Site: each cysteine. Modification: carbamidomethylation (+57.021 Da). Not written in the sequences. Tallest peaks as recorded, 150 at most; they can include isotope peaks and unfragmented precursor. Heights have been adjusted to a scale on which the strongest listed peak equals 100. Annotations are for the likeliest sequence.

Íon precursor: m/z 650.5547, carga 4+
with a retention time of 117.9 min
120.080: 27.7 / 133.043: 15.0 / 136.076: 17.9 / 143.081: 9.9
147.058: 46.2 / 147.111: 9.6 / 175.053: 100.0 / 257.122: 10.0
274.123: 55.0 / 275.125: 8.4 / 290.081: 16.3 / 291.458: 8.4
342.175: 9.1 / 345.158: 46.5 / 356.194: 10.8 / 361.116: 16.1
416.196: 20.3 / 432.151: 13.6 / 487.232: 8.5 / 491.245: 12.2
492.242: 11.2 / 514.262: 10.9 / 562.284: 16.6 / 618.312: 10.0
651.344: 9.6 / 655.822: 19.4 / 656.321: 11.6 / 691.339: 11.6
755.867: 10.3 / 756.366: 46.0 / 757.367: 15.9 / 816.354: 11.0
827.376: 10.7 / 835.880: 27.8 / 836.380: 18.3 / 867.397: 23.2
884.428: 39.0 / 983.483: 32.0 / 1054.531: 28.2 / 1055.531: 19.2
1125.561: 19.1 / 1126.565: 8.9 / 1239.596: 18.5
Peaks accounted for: y1 (147.11) | y4 (491.25) | y5 (562.28) | y7 (756.37) | y8 (884.43) | y9 (983.48) | y10 (1054.53) | y11 (1125.56) | y12 (1239.60) | y13++ (655.82) | y14++ (691.34) | y15++ (755.87) | y16++ (835.88) | b1 (175.05) | b2 (274.12) | b3 (345.16) | b4 (416.20) | b5 (487.23) | b8 (816.35) | y8-NH3 (867.40) | y16-NH3++ (827.38) | a1 (147.06) | int. AA (143.08) | int. AAN (257.12) | int. CE (290.08) | int. NNL (342.18) | int. NAAV (356.19) | int. CEA (361.12) | int. CEAA (432.15) | immonium C(cam) (133.04) | b2 13C (275.13) | y13++ 13C (656.32) | y7 13C (757.37) | y16++ 13C (836.38) | y10 13C (1055.53) | y11 13C (1126.57)
Hits:
1. [Carbamyl]-MVAAATNNLCEAANAAVQGHASQEK (0.90)
Elemental formula: C104H171N35O39S2 | Theoretical neutral mass: 2598.1915 Da | Cleavages seen: 19 of 24 | From protein: Talin-1 (TLN1, Q9Y490) | Residues: 2399-2423 | Protein's organism: Homo sapiens | Neutral mass: 2598.190 Da

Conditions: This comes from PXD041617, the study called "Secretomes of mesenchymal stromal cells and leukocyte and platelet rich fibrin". The sample comes from Homo sapiens. Experimental condition: material: L-PRF conditioned medium; extract: conditioned medium, 3 kDa ultrafiltration. The protein sample was treated with trypsin for digestion. MS instrument: LTQ Orbitrap Elite | fragmentation: HCD.